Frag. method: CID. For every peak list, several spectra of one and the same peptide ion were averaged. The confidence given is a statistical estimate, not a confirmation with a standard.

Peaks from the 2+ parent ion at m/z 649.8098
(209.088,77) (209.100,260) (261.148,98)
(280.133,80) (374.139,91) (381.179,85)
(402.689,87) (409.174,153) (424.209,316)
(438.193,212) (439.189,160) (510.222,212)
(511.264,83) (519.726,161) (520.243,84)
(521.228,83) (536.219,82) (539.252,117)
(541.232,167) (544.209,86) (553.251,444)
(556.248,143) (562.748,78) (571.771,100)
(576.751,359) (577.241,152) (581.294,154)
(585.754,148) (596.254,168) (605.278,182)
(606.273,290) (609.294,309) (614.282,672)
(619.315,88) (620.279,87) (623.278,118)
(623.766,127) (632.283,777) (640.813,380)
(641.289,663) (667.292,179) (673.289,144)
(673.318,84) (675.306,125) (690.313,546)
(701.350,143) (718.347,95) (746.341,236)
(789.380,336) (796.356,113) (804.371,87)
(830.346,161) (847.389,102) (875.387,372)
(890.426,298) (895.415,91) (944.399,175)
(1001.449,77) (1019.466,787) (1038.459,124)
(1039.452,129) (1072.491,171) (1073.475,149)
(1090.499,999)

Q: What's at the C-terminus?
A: K, lysine.

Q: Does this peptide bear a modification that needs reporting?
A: Yes, it bears deamidation on Q8.

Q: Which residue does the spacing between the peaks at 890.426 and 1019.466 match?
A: The gap is 129.040, which matches glutamate (E), residue mass 129.043.

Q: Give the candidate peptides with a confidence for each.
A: AHAETVHQ[+0.9840]YNK
Probability: 0.99
Also possible: none

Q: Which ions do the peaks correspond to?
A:
- y2 +NK, 261.15
- y3 +Y, 424.21
- y4 +Q[+0.9840], 553.25
- y5 +H, 690.31
- y6 +V, 789.38
- y7 +T, 890.43
- y8 +E, 1019.47
- y9 +A, 1090.50
- y10 2+ +H, 614.28
- b2 +AH, 209.10
- b3 +A, 280.13
- b4 +E, 409.17
- b5 +T, 510.22
- b6 +V, 609.29
- b7 +H, 746.34
- b8 +Q[+0.9840], 875.39
- b8 2+, 438.19
- b9 +Y, 1038.46
- b9 2+, 519.73
- b10 2+ +N, 576.75
- y4-NH3, 536.22
- y5-NH3, 673.29
- y8-H2O, 1001.45
- y9-H2O, 1072.49
- y9-NH3, 1073.48
- y10-H2O 2+, 605.28
- a4, 381.18
- a6, 581.29
- a7, 718.35
- a8, 847.39
- precursor-H2O 2+, 640.81
- precursor-NH3 2+, 641.29
- internal HAET, 439.19
- internal HQ[+0.9840]YN, 544.21
- b9 isotope, 1039.45

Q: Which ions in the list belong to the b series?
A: b2, b3, b4, b5, b6, b7, b8, b9 and b10.

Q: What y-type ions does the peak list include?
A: y2, y3, y4, y5, y6, y7, y8, y9 and y10.

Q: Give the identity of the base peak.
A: Peak m/z 1090.499 -> y9: the last 9 residues (AETVHQYNK), charge 1+.